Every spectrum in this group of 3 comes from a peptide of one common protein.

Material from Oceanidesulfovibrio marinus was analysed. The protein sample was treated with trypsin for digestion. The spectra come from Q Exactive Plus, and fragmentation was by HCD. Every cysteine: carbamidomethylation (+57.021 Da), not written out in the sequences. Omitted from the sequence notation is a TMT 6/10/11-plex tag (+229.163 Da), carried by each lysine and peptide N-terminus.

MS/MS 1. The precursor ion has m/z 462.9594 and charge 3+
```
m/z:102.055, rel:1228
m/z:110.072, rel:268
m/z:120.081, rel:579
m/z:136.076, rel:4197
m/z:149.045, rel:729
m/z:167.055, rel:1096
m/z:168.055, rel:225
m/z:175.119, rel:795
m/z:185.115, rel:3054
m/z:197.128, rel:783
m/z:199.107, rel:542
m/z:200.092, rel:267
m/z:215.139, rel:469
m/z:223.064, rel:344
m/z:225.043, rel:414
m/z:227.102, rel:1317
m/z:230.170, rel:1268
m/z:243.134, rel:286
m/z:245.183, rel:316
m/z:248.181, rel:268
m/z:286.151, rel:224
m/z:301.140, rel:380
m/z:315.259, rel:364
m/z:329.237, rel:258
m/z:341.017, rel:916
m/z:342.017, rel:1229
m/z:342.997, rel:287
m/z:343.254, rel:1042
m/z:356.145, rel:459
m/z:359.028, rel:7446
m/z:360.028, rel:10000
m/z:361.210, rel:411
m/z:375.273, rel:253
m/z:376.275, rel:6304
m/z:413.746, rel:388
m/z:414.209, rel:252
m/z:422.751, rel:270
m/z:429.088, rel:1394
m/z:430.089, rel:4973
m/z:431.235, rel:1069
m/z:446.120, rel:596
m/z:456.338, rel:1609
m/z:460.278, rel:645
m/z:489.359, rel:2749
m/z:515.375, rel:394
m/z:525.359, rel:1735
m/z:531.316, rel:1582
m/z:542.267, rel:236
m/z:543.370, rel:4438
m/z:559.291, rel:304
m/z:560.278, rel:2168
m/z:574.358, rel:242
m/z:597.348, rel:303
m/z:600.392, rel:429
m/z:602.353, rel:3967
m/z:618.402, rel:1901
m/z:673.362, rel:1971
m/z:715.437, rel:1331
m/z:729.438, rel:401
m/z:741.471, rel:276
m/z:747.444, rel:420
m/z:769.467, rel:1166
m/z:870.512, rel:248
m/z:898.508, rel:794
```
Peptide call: LLSPEEIK
P(correct): 0.99
Assigned peaks: {"376.275": "y1", "543.370": "b3", "489.359": "y2", "618.402": "y3", "525.359": "b3-H2O", "456.338": "b2", "230.170": "intact tag", "102.055": "E immonium", "769.467": "b5", "343.254": "b1", "898.508": "b6", "356.145": "int PEE", "600.392": "y3-H2O", "747.444": "y4", "729.438": "y4-H2O", "515.375": "a3", "413.746": "y5-H2O²⁺", "315.259": "a1", "245.183": "y2²⁺", "741.471": "a5", "422.751": "y5²⁺", "870.512": "a6"}
Probably co-isolated: MVAAILEQQR (3+), giving y1 175.119, y3 431.235, b2 460.278, b3 531.316, y4 560.278, b4 602.353, y5 673.362, b5 715.437

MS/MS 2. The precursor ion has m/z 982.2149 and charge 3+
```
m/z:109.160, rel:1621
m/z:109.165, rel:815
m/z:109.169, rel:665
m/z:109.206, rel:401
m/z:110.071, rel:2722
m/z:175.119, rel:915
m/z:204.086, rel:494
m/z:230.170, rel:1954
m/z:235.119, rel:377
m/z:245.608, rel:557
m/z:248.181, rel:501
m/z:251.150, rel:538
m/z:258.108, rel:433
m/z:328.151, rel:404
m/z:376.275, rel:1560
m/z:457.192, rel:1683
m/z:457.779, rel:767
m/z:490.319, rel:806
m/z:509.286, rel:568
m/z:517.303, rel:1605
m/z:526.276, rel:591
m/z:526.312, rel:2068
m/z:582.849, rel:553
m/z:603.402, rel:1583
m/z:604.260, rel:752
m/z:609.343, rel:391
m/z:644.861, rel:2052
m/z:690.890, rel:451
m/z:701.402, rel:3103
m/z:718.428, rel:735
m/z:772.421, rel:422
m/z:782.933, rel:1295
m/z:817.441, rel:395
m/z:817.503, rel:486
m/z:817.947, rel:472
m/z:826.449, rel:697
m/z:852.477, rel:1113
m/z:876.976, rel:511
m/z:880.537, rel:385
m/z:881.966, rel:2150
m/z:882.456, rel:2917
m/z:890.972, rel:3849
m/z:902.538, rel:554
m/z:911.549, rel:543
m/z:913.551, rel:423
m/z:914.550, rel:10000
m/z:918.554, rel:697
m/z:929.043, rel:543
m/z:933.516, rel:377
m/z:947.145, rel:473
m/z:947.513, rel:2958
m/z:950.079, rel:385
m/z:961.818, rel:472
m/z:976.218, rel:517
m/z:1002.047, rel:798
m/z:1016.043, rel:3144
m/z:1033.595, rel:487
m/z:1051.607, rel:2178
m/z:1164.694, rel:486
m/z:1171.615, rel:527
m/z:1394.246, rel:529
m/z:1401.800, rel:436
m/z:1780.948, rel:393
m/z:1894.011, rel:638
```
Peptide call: KAEDDLSAIYSEIHPVDLNK
P(correct): 0.99
Assigned peaks: {"914.550": "y6", "890.972": "b12²⁺", "1016.043": "b14²⁺", "701.402": "b9²⁺", "947.513": "b13²⁺", "882.456": "b12-NH3²⁺", "110.071": "H immonium", "1051.607": "y7", "881.966": "b12-H2O²⁺", "526.312": "y7²⁺", "644.861": "b8²⁺", "230.170": "intact tag", "517.303": "y7-H2O²⁺", "603.402": "y3", "376.275": "y1", "782.933": "b10²⁺", "490.319": "y2", "457.779": "y6²⁺", "718.428": "y4", "826.449": "b11²⁺", "1894.011": "b13", "509.286": "b5²⁺", "902.538": "b4", "582.849": "y8²⁺", "251.150": "int IH", "1171.615": "b17²⁺", "976.218": "p-H2O³⁺", "1033.595": "y7-H2O", "1164.694": "y8", "817.503": "y5", "817.947": "b11-H2O²⁺ M+1", "690.890": "y10²⁺", "1401.800": "b9", "772.421": "y11²⁺", "817.441": "b11-H2O²⁺", "1780.948": "b12", "609.343": "b7²⁺", "235.119": "int HP"}

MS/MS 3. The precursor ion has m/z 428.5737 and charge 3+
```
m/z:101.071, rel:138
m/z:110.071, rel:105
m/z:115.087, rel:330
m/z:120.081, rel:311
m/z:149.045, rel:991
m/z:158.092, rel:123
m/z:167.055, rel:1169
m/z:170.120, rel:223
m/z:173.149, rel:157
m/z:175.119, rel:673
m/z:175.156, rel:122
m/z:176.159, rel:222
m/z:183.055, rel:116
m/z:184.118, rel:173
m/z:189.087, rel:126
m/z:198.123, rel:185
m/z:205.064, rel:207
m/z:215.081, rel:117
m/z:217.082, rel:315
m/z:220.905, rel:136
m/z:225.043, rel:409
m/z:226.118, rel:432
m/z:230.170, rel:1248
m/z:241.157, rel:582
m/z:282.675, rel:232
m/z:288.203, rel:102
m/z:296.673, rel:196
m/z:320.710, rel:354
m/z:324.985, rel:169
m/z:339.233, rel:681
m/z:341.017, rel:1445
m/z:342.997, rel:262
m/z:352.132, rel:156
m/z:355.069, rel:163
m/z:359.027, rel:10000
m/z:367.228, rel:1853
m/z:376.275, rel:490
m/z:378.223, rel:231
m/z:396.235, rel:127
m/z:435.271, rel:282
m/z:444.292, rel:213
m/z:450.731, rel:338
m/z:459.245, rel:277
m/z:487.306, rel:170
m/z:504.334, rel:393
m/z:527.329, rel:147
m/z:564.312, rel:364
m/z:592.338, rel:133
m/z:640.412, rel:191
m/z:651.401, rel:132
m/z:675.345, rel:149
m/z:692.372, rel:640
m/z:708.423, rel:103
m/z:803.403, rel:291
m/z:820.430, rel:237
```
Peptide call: HPQQEFIR
P(correct): 0.99
Assigned peaks: {"367.228": "b1", "230.170": "intact tag", "339.233": "a1", "175.119": "y1", "692.372": "y5", "564.312": "y4", "450.731": "y7-NH3²⁺", "120.081": "F immonium", "803.403": "y6-NH3", "435.271": "y3", "459.245": "y7²⁺", "820.430": "y6", "296.673": "b3²⁺", "184.118": "b1²⁺", "675.345": "y5-NH3", "101.071": "Q immonium", "592.338": "b3", "158.092": "y1-NH3", "110.071": "H immonium", "288.203": "y2"}

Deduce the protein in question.
ATP-dependent Clp protease ATP-binding subunit ClpX (clpX, A0A6P1ZF81).

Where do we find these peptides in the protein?
LLSPEEIK (60-67), HPQQEFIR (228-235), KAEDDLSAIYSEIHPVDLNK (274-293).

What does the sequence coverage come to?
Together they cover 36 out of 421 residues (9%).